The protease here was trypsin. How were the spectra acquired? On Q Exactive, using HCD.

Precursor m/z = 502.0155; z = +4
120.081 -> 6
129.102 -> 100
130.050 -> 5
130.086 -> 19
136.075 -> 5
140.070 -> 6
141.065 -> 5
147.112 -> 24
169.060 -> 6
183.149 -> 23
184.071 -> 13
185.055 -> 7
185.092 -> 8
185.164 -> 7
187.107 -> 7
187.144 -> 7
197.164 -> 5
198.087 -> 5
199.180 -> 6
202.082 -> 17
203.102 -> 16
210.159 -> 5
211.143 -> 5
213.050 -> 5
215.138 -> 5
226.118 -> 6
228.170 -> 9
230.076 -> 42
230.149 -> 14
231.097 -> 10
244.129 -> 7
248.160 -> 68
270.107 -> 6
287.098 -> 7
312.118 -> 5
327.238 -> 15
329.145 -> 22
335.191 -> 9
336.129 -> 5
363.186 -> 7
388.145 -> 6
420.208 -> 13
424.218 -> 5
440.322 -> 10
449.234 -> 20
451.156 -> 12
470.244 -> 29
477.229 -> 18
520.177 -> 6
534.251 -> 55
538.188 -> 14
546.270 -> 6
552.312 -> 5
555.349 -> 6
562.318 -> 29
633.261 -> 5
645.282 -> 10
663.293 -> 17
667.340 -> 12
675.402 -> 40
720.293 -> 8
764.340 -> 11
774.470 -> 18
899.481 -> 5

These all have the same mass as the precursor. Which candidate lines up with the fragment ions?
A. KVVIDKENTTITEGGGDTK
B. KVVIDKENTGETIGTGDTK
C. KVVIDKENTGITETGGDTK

Answer: A

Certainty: 0.99
Marked peaks: 129.102 y1-H2O | 248.160 y2 | 534.251 y6 | 230.076 internal GGD | 147.112 y1 | 130.086 y1-NH3 | 477.229 y5 | 663.293 y7 | 327.238 b3 | 230.149 y2-H2O | 420.208 y4 | 764.340 y8 | 645.282 y7-H2O | 440.322 b4 | 228.170 b2 | 363.186 y3 | 287.098 internal GGGD | 555.349 b5 | 210.159 b2-H2O | 211.143 b2-NH3